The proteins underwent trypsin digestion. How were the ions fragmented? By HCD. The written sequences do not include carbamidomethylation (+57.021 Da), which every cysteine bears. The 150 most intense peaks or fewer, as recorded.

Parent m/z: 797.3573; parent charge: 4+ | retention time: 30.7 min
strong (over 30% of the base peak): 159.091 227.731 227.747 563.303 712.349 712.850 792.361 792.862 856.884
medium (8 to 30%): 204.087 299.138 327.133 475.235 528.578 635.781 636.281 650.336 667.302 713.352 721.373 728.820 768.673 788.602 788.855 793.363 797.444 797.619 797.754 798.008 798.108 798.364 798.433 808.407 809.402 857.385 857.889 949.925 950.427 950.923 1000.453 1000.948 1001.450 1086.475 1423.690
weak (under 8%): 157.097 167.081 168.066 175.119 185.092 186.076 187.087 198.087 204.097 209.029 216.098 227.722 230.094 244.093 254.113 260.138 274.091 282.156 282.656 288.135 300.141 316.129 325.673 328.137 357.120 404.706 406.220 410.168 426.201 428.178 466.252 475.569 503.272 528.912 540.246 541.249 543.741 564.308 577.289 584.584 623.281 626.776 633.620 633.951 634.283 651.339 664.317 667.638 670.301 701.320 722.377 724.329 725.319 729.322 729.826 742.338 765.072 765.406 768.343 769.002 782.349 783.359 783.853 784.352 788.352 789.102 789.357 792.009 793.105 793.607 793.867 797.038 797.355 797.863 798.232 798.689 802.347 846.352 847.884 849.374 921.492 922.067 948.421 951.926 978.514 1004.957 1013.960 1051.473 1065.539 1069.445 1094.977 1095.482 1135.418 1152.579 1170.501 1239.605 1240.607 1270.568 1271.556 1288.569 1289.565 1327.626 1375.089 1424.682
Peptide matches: {"YYVNTTTNETTWECPSSSSGISASPGPHR": "99%"}
Modifications: only the fixed ones | Formula: C135H200N38O50S | Mass error: +0.1 ppm | Matched intensity: 62% | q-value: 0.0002 | Observed mass: 3185.400 Da | Order not shown by the fragments: T7-E9, P15-S16, G26-H28
Assigned peaks:
ion	m/z
int. PS-CO	157.097
immonium W	159.091
int. PS-H2O	167.081
y1	175.119
int. PS	185.092
int. NT-H2O	198.087
int. NT	216.098
int. NE	244.093
int. TW-CO	260.138
y5^2	282.156
y5^2 iso1	282.656
int. TW	288.135
a2	299.138
a2 iso1	300.141
int. WE	316.129
y6^2	325.673
b2	327.133
b2 iso1	328.137
y8^2	404.706
b3	426.201
y4	466.252
y15^3	475.235
y15^3 iso1	475.569
y16^3	528.578
y16^3 iso1	528.912
b4	540.246
y5	563.303
y5 iso1	564.308
b5-H2O	623.281
y18^3	633.620
y18^3 iso1	633.951
y18^3 iso2	634.283
y6	650.336
y6 iso1	651.339
y19^3	667.302
y19^3 iso1	667.638
y15^2	712.349
y15^2 iso1	712.850
y15^2 iso2	713.352
y7	721.373
y7 iso1	722.377
b6-H2O	724.329
b6-NH3	725.319
b6	742.338
y16-H2O^2	783.359
y16^2	792.361
y16^2 iso1	792.862
precursor-NH3^4	793.105
y16^2 iso2	793.363
y16^2 iso3	793.867
precursor^4	797.355
y8	808.407
y17-H2O^2	847.884
y24^3	849.374
y17^2	856.884
y17^2 iso1	857.385
y17^2 iso2	857.889
y9	921.492
y18^2	949.925
y18^2 iso1	950.427
y18^2 iso2	950.923
y10	978.514
y19^2	1000.453
y19^2 iso1	1000.948
y19^2 iso2	1001.450
y11	1065.539
b9-NH3	1069.445
b9	1086.475
y12	1152.579
b10-NH3	1170.501
y13	1239.605
y13 iso1	1240.607
b11-H2O	1270.568
b11	1288.569
b11 iso1	1289.565
y15	1423.690
y15 iso1	1424.682